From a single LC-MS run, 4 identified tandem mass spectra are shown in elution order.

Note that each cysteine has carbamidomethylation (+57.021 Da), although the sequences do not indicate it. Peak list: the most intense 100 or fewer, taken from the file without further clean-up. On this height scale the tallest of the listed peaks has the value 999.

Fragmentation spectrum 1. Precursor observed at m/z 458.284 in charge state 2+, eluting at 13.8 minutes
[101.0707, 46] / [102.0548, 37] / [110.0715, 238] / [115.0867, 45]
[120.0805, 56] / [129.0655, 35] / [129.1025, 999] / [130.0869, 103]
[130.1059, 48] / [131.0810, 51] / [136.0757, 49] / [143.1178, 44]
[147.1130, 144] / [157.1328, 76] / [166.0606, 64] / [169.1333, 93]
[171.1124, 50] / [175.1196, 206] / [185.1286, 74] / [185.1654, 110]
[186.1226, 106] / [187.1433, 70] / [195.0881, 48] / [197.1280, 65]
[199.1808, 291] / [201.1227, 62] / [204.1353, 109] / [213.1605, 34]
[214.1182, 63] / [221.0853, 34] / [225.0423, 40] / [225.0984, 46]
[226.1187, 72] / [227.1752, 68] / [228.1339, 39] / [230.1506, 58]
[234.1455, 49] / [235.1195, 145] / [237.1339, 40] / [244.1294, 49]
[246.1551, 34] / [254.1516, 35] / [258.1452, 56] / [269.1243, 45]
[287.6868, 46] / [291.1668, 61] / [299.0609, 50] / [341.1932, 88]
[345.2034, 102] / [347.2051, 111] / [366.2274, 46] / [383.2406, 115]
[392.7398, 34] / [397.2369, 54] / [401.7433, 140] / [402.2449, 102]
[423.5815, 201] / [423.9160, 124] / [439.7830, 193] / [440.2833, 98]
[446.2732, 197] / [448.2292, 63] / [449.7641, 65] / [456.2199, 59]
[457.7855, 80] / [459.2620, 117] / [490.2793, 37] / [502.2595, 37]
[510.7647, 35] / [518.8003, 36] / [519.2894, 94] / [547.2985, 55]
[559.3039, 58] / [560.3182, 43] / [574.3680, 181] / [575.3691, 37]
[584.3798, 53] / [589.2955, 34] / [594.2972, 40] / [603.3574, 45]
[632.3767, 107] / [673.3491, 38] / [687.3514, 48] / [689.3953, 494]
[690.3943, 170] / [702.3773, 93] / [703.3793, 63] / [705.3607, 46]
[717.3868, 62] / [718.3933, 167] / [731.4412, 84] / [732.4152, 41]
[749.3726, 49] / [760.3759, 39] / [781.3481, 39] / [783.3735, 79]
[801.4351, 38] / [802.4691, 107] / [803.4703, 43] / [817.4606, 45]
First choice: LAVLDTKR - fairly confident
Taxon: Vibrio cholerae
Order taken from the database: D5-K7
Fragment assignments: 175.1196: y_1+, 401.7433: y_7++, 632.3767: y_5+, 402.2449: y_7++ M+1, 519.2894: y_4+, 731.4412: y_6+, 157.1328: a_2+, 185.1286: b_2+, 366.2274: y_6++, 502.2595: y_4-NH3+, 392.7398: y_7-H2O++

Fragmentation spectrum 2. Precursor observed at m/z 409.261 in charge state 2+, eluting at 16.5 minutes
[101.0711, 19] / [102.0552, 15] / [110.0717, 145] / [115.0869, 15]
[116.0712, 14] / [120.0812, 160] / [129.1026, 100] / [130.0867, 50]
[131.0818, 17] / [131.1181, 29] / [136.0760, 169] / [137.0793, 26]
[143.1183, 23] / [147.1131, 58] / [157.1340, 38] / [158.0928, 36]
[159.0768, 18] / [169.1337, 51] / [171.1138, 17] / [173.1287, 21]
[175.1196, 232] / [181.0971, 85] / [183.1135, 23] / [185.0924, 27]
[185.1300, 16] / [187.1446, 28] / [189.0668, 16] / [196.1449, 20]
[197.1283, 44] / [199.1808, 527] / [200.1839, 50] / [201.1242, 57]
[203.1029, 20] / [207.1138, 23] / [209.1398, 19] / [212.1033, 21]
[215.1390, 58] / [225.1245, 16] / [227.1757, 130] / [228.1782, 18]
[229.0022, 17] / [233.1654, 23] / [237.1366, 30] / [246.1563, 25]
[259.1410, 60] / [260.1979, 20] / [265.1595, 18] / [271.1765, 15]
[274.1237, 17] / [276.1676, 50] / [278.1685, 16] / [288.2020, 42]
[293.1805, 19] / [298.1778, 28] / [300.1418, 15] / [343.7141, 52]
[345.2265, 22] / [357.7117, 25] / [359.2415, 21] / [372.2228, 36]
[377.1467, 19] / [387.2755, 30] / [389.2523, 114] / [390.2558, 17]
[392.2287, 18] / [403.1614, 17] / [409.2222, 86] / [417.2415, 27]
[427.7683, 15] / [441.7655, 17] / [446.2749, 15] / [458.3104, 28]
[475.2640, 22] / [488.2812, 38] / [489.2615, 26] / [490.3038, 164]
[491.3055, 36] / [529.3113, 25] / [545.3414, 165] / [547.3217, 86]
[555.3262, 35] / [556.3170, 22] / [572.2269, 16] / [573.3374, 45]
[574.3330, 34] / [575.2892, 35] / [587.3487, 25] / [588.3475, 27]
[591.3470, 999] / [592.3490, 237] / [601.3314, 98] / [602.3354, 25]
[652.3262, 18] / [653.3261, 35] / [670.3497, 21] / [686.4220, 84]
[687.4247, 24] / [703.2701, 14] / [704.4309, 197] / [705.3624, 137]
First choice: LLTTLTR - confident
Taxon: Vibrio cholerae
Order taken from the database: none
Fragment assignments: 591.3470: y_5+, 199.1808: a_2+, 592.3490: y_5+ M+1, 175.1196: y_1+, 704.4309: y_6+, 490.3038: y_4+, 227.1757: b_2+, 389.2523: y_3+, 686.4220: y_6-H2O+, 259.1410: y_2-NH3+, 215.1390: internal-LT, 343.7141: y_6-H2O++, 200.1839: a_2+ M+1, 276.1676: y_2+, 573.3374: y_5-H2O+, 197.1283: internal-LT-H2O, 158.0928: y_1-NH3+, 372.2228: y_3-NH3+, 491.3055: y_4+ M+1, 237.1366: y_4-NH3++, 187.1446: internal-LT-CO, 185.0924: internal-TT-H2O, 687.4247: y_6-H2O+ M+1, 203.1029: internal-TT, 228.1782: b_2+ M+1, 390.2558: y_3+ M+1

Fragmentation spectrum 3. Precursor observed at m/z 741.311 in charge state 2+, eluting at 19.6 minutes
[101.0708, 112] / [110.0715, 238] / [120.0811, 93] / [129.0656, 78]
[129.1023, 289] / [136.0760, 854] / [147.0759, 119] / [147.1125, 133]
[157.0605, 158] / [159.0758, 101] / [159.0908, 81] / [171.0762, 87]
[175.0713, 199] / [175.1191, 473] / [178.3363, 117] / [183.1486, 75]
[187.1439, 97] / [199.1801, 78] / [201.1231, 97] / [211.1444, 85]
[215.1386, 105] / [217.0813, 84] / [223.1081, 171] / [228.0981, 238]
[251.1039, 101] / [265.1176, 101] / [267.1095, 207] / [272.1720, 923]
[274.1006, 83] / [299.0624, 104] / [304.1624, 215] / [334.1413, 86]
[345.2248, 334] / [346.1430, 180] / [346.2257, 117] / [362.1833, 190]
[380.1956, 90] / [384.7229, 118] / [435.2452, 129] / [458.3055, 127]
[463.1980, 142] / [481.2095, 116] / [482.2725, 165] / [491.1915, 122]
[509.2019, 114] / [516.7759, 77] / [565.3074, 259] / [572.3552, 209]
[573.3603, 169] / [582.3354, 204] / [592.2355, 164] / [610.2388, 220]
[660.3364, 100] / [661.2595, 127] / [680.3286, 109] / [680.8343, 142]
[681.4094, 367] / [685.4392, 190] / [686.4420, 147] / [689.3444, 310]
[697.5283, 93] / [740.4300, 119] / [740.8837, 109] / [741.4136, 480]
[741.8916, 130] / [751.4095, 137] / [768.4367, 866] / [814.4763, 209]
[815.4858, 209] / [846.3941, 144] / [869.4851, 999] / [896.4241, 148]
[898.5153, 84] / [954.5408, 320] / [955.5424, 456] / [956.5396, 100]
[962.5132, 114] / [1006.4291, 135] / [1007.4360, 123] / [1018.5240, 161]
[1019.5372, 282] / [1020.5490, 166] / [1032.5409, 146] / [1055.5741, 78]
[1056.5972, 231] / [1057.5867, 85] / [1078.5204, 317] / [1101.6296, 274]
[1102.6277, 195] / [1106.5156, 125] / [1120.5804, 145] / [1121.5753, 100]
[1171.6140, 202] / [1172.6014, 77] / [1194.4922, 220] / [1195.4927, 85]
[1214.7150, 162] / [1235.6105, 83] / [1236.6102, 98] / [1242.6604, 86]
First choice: WTGMCGELAGDER - fairly confident
Taxon: Vibrio cholerae
Order taken from the database: W1-T2, G3-C5, G6-E7, L8-A9, G10-D11
Fragment assignments: 175.1191: y_1+, 1194.4922: y_11+, 304.1624: y_2+, 846.3941: y_8+, 1006.4291: b_9+, 1007.4360: b_9+ M+1, 660.3364: y_6+, 1195.4927: y_11+ M+1, 159.0908: immonium W
Another precursor seems to contribute: SSADTGM[Oxidation]ELNIGIR (2+, m/z 740.36): 175.0713: b_2+, 345.2248: y_3+, 572.3552: y_5+, 685.4392: y_6+, 814.4763: y_7+

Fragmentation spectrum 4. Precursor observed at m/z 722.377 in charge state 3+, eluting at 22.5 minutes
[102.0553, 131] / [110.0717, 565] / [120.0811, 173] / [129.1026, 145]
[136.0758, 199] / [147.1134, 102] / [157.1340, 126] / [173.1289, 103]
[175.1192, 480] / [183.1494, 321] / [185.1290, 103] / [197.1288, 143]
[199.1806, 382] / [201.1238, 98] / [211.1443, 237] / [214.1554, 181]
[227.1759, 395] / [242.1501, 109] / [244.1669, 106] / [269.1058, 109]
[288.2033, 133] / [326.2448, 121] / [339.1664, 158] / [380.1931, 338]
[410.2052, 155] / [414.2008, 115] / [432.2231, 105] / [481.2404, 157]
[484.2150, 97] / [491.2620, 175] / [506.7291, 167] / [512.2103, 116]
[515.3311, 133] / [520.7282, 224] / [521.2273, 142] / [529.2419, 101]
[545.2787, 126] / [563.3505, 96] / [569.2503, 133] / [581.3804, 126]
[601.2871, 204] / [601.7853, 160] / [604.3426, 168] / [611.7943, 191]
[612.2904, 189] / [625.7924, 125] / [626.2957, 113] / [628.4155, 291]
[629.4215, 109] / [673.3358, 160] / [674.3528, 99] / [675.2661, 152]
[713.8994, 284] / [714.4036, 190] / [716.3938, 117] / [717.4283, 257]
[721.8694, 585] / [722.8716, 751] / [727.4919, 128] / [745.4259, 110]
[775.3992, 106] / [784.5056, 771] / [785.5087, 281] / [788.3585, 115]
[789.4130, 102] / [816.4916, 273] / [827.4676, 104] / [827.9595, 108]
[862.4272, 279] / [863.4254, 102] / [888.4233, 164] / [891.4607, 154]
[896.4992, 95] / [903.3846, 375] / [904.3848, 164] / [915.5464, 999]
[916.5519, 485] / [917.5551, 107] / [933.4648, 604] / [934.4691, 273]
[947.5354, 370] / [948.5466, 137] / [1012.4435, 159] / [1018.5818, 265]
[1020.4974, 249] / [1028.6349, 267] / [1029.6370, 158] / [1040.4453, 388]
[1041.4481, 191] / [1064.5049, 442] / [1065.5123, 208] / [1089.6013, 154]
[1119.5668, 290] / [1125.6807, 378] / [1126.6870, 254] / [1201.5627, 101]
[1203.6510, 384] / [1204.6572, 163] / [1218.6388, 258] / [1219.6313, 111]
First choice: SGETHYLDHPLMGVIIQVR - confident
Taxon: Vibrio cholerae
Order taken from the database: S1-H5, Y6-L7, I16-V18
Fragment assignments: 915.5464: y_8+, 784.5056: y_7+, 110.0717: immonium H, 916.5519: y_8+ M+1, 175.1192: y_1+, 1040.4453: b_9+, 1125.6807: y_10+, 903.3846: b_8+, 628.4155: y_5+, 785.5087: y_7+ M+1, 1028.6349: y_9+, 1126.6870: y_10+ M+1, 520.7282: b_9++, 136.0758: immonium Y, 1041.4481: b_9+ M+1, 904.3848: b_8+ M+1, 1012.4435: a_9+, 1029.6370: y_9+ M+1, 521.2273: b_9++ M+1, 569.2503: b_10++, 515.3311: y_4+, 102.0553: immonium E, 727.4919: y_6+, 625.7924: b_11++, 512.2103: b_5+, 788.3585: b_7+, 626.2957: b_11++ M+1, 629.4215: y_5+ M+1, 917.5551: y_8+ M+2, 827.4676: y_14++, 529.2419: internal-HYLD, 484.2150: a_5+, 563.3505: y_10++
Another precursor seems to contribute: LIVVENFSVEAPK (2+, m/z 722.91): 147.1134: y_1+, 227.1759: b_2+, 244.1669: y_2+, 326.2448: b_3+, 891.4607: y_8+, 1020.4974: y_9+, 1119.5668: y_10+, 1218.6388: y_11+

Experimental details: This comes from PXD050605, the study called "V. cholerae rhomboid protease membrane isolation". Sample from Vibrio cholerae O1 biovar El Tor str. N16961. Membrane fractions of Vibrio cholerae wild type, a glpG deletion mutant and an rssP insertion mutant were compared by label-free proteomics. The aim was to find proteins that need the rhomboid proteases GlpG or RssP for membrane localization. The sample: strain: N16961; material: membrane fraction; fraction: gel band 10. Digestion of the proteins employed trypsin. Spectra were acquired on Orbitrap Fusion Lumos.